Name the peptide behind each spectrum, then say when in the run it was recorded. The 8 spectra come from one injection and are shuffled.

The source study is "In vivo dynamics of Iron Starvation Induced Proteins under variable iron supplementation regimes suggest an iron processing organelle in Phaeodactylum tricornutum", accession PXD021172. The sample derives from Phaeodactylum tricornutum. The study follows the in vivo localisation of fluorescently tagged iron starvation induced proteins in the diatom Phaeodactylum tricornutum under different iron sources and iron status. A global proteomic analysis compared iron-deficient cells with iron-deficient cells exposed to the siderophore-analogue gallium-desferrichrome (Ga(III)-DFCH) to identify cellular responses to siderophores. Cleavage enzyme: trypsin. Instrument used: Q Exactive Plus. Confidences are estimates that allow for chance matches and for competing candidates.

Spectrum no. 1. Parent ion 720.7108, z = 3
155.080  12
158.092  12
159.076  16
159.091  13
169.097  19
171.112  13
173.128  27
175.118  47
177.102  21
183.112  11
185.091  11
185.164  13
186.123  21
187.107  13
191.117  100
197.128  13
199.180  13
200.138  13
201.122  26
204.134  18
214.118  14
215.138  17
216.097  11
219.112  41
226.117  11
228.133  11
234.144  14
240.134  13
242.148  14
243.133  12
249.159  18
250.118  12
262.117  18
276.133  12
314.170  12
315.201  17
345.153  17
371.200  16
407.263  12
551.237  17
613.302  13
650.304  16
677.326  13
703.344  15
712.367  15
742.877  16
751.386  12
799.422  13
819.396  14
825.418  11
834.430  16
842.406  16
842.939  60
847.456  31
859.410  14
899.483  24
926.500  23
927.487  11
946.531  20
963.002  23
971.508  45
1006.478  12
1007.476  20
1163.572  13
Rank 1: AFGSISLGRPSVEFVQNHSK, very high, 99%
Explained peaks:
177.10 y3-H2O(2+)
191.12 a2
219.11 b2
234.14 y2
276.13 b3
345.15 b4-H2O
371.20 y3
613.30 y5
712.37 y6
742.88 y13(2+)
799.42 y14(2+)
834.43 y15-NH3(2+)
842.41 y7-NH3
842.94 y15(2+)
899.48 y16(2+)
963.00 y18-NH3(2+)
971.51 y18(2+)
Recorded at 43.2 min

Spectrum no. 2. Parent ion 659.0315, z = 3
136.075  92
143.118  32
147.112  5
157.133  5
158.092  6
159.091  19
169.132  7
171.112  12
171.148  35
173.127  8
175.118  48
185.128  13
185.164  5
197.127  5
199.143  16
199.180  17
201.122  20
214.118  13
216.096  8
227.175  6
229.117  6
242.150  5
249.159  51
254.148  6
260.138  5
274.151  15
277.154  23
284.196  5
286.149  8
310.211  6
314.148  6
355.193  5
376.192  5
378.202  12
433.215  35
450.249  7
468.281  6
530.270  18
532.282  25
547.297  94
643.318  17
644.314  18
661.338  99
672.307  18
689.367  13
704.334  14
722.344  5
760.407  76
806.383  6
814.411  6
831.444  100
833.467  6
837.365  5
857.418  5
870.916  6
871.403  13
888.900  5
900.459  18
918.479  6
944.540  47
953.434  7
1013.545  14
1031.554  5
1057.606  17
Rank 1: IYTWTGPVLIAVNPFQR, very high, 99%
Explained peaks:
136.08 Imm-Y
143.12 internal AV-CO
157.13 internal IA-CO
158.09 y1-NH3
159.09 Imm-W
169.13 internal PV-CO
171.11 internal AV
175.12 y1
185.13 internal IA
197.13 internal PV
199.18 internal LI-CO
214.12 internal VN
227.18 internal LI
249.16 a2
254.15 internal GPV
274.15 y4(2+)
277.15 b2
284.20 internal IAV
286.15 y2-NH3
310.21 internal PVL
355.19 internal TGPV
378.20 b3
433.22 y3-NH3
450.25 y3
530.27 y4-NH3
547.30 y4
644.31 y5-NH3
661.34 y5
704.33 b6-H2O
722.34 b6
760.41 y6
814.41 y7-NH3
831.44 y7
900.46 b8-H2O
918.48 b8
944.54 y8
1013.55 b9-H2O
1031.55 b9
1057.61 y9
Recorded at 81.1 min

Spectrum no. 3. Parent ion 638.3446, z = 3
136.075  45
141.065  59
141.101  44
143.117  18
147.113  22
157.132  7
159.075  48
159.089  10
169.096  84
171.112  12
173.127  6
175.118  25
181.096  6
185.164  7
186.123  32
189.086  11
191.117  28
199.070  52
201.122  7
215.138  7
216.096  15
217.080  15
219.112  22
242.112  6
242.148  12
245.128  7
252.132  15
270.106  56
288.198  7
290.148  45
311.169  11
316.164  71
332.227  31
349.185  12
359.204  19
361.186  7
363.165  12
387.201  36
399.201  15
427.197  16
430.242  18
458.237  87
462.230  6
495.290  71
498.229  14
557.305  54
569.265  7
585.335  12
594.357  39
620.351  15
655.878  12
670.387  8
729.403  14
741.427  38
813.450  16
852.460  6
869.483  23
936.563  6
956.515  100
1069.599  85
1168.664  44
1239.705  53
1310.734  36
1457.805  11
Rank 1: ASEPAFAAVLSQFVYGKK, very high, 99%
Explained peaks:
136.08 Imm-Y
141.07 b2-H2O
141.10 internal PA-CO
143.12 internal AV-CO
147.11 y1
159.08 b2
169.10 internal PA
171.11 internal AV
173.13 internal LS-CO
186.12 internal GK
189.09 internal SE-CO
191.12 internal AF-CO
199.07 internal SE-H2O
201.12 internal LS
216.10 internal SQ
217.08 internal SE
219.11 internal AF
242.15 internal AAV
270.11 b3-H2O
290.15 internal AFA
316.16 internal PAF
332.23 y3
349.19 internal YGK
361.19 internal AFAA
363.17 internal SQF
387.20 internal PAFA
458.24 internal PAFAA
462.23 internal SQFV
495.29 y4
557.31 internal PAFAAV
594.36 y5
620.35 y11(2+)
655.88 y12(2+)
729.40 y13(2+)
741.43 y6
813.45 y15(2+)
852.46 y7-NH3
869.48 y7
956.52 y8
1069.60 y9
1168.66 y10
1239.71 y11
1310.73 y12
1457.81 y13
Recorded at 73.0 min

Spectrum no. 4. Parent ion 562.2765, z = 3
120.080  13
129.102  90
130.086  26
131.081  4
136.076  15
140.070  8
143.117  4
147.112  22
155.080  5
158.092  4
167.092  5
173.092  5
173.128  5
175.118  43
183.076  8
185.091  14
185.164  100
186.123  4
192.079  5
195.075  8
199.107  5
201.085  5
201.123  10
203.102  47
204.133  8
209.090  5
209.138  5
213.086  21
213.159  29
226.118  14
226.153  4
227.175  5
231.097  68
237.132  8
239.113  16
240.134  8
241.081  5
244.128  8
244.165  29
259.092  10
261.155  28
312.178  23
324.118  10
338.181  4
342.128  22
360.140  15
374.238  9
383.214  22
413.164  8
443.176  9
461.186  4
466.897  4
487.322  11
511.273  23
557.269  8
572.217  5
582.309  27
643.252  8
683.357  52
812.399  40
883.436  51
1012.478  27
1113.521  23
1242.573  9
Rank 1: IVTEETEAETAQAHR, very high, 99%
Explained peaks:
155.08 internal TA-H2O
158.09 y1-NH3
173.09 internal TA
173.13 internal VT-CO
175.12 y1
183.08 internal EA-H2O
185.16 a2
201.09 internal EA
201.12 internal VT
203.10 internal TE-CO
213.09 internal TE-H2O
213.16 b2
231.10 internal TE
241.08 internal EE-H2O
259.09 internal EE
312.18 y2
342.13 internal TEE-H2O
360.14 internal TEE
383.21 y3
461.19 internal TEET
511.27 y4
557.27 y10(2+)
582.31 y5
683.36 y6
812.40 y7
883.44 y8
1012.48 y9
1113.52 y10
1242.57 y11
Recorded at 18.4 min

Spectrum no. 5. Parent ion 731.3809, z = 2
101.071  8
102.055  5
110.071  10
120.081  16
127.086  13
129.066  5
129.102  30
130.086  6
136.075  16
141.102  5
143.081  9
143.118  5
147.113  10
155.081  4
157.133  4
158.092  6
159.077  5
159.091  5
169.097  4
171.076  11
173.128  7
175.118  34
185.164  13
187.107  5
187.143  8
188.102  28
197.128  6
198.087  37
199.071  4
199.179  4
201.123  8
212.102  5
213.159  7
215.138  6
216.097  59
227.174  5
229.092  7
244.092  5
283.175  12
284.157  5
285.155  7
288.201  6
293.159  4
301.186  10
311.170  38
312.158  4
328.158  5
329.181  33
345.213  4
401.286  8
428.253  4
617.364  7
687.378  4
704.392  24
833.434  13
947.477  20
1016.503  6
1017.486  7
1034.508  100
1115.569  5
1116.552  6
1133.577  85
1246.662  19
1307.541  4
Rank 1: NTIVSNESSEIIR, very high, 99%
Explained peaks:
102.06 Imm-E
158.09 y1-NH3
169.10 internal VS-H2O
175.12 y1
185.16 internal IV-CO
187.11 internal VS
187.14 internal TI-CO
188.10 a2
197.13 internal TI-H2O
198.09 b2-H2O
199.07 b2-NH3
199.18 internal II-CO
213.16 internal IV
215.14 internal TI
216.10 b2
227.17 internal II
244.09 internal NE
288.20 y2
301.19 a3
311.17 b3-H2O
312.16 b3-NH3
329.18 b3
401.29 y3
428.25 b4
617.36 y5
704.39 y6
833.43 y7
947.48 y8
1016.50 y9-H2O
1017.49 y9-NH3
1034.51 y9
1115.57 y10-H2O
1116.55 y10-NH3
1133.58 y10
1246.66 y11
Recorded at 36.1 min

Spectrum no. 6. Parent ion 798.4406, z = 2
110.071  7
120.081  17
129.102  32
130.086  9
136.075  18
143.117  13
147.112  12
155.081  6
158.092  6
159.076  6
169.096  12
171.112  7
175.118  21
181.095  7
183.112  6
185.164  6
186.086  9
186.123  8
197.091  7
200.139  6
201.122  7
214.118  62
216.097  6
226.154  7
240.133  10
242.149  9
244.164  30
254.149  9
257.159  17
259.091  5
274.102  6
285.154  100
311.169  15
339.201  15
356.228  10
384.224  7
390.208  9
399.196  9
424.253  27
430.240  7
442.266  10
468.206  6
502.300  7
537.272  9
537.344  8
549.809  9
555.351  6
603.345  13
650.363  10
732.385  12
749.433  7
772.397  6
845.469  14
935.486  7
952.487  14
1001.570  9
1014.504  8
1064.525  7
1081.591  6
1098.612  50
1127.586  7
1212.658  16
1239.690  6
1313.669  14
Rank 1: VNAVNPGVIETNLQK, very high, 99%
Explained peaks:
129.10 y1-H2O
130.09 y1-NH3
143.12 internal AV-CO
147.11 y1
155.08 internal PG
158.09 internal NA-CO
171.11 internal AV
186.09 internal NA
186.12 a2
197.09 b2-NH3
214.12 b2
216.10 internal TN
242.15 internal LQ
254.15 internal PGV
257.16 a3
285.15 b3
311.17 internal VNP
356.23 a4
384.22 b4
399.20 internal NAVN
502.30 y4
549.81 y10(2+)
603.35 y5
732.39 y6
845.47 y7
1001.57 y9
1081.59 y10-NH3
1098.61 y10
1212.66 y11
Recorded at 43.0 min

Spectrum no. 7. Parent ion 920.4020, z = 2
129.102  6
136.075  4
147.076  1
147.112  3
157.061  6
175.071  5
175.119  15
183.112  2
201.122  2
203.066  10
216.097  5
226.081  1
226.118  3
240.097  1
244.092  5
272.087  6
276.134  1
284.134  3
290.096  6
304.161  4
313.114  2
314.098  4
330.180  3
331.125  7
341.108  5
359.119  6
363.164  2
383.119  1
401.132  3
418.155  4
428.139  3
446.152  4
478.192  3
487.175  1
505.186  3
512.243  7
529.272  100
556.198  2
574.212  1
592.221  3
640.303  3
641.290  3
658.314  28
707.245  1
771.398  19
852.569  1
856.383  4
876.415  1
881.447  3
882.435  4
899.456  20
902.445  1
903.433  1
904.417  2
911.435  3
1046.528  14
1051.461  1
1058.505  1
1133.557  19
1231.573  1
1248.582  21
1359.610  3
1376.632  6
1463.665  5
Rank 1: SDSSSQDSFQLEPQER, very high, 99%
Explained peaks:
175.07 a2
175.12 y1
203.07 b2
216.10 internal SQ
226.12 internal PQ
244.09 internal QD
272.09 b3-H2O
276.13 internal FQ
290.10 b3
304.16 y2
313.11 internal SQD-H2O
331.13 internal SQD
359.12 b4-H2O
363.16 internal SFQ
418.16 internal SSQD
446.15 b5-H2O
478.19 internal QDSF
512.24 y4-NH3
529.27 y4
574.21 b6-H2O
592.22 b6
640.30 y5-H2O
641.29 y5-NH3
658.31 y5
707.25 b7
771.40 y6
881.45 y7-H2O
882.44 y7-NH3
899.46 y7
1046.53 y8
1133.56 y9
1248.58 y10
1359.61 y11-NH3
1376.63 y11
1463.67 y12
Recorded at 36.9 min

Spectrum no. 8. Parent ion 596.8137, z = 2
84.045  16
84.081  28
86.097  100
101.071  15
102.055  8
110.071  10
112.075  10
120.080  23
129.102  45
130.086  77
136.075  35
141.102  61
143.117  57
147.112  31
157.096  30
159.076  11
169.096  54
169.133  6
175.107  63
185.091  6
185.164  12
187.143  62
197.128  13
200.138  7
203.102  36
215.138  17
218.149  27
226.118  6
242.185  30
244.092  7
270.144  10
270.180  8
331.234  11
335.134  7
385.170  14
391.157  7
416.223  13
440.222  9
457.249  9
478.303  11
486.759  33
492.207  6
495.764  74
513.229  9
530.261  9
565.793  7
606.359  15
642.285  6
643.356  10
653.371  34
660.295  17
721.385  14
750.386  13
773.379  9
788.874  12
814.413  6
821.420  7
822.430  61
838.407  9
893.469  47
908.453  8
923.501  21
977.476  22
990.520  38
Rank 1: TTPATDQFLAK, very high, 99%
Explained peaks:
84.05 Imm-Q-NH3
84.08 Imm-K-NH3
86.10 Imm-L/I
101.07 Imm-Q
120.08 Imm-F
129.10 y1-H2O
130.09 y1-NH3
141.10 internal PA-CO
147.11 y1
169.10 internal PA
175.11 a2
185.09 b2-H2O
200.14 y2-H2O
203.10 b2
218.15 y2
244.09 internal DQ
270.14 internal TPA
331.23 y3
385.17 internal PATD
391.16 internal DQF
478.30 y4
486.76 y9-H2O(2+)
492.21 internal TDQF
495.76 y9(2+)
513.23 internal PATDQ
606.36 y5
660.30 internal PATDQF
721.39 y6
822.43 y7
893.47 y8
990.52 y9
Recorded at 32.2 min